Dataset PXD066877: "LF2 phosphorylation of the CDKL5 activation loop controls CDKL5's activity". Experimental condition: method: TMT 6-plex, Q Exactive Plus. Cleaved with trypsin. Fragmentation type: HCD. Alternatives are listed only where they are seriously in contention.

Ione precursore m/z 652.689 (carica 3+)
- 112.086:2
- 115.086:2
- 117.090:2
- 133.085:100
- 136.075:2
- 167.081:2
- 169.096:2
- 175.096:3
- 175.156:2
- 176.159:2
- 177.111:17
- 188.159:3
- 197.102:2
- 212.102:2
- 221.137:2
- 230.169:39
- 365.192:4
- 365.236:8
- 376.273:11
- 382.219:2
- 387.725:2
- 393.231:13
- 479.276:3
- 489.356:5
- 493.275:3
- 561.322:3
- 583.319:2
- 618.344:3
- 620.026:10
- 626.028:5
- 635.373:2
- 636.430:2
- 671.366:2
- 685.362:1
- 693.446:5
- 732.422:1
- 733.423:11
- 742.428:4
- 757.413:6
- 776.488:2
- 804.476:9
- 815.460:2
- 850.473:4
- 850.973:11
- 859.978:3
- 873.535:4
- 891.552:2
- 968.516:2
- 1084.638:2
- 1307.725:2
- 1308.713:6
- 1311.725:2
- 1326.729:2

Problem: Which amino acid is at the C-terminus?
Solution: Lysine, i.e. K.

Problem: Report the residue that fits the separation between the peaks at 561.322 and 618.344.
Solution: With a residue mass of 57.021, glycine (G) matches the gap of 57.022.

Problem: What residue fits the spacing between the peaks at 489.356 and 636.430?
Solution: The gap amounts to 147.074; the matching residue is phenylalanine (F) at residue mass 147.068.

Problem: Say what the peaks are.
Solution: 112.086 [imm(R-17)], 136.075 [imm(Y)], 230.169 [intact tag], 365.236 [a1], 376.273 [y1], 382.219 [int PAGR], 387.725 [b5(2+)], 393.231 [b1], 489.356 [y2], 493.275 [b7(2+)], 561.322 [b3], 583.319 [b9-98(2+)], 618.344 [b4], 620.026 [precursor-98(3+)], 636.430 [y3], 685.362 [b11-98(2+)], 693.446 [y4], 733.423 [y12-98(2+)], 757.413 [b5-17], 776.488 [y5-98], 873.535 [y6-98], 968.516 [b7-17], 1084.638 [y8-98]

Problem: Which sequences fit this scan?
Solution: [+229.1629]-YPAGRPNPT[+79.9663]GFLK[+229.1629] (0.99)